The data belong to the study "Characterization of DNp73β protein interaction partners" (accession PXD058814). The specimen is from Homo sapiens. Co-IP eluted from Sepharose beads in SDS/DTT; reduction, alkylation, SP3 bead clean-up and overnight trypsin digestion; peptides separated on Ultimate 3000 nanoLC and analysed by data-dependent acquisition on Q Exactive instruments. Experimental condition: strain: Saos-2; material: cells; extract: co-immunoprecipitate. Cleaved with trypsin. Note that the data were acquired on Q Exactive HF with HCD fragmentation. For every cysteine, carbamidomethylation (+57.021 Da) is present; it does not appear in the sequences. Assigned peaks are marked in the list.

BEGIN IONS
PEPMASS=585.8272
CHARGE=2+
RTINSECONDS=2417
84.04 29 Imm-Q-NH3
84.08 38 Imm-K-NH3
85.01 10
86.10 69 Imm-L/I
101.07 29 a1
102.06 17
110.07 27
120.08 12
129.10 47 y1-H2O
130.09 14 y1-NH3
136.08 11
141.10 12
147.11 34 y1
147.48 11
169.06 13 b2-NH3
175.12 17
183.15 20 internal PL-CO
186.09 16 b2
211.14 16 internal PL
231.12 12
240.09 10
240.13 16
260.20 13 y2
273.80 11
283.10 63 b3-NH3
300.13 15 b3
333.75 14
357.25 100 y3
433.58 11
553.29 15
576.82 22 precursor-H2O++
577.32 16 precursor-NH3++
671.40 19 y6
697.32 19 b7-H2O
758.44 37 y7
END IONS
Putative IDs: {"QGNLSSQVPLK": "high"}
Calculated monoisotopic mass: 1169.6404 Da; Share of listed intensity explained: 75%; Bond coverage: 7 of 10; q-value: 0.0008; Source protein: DNA-dependent protein kinase catalytic subunit (PRKDC, P78527); Location: 3148-3158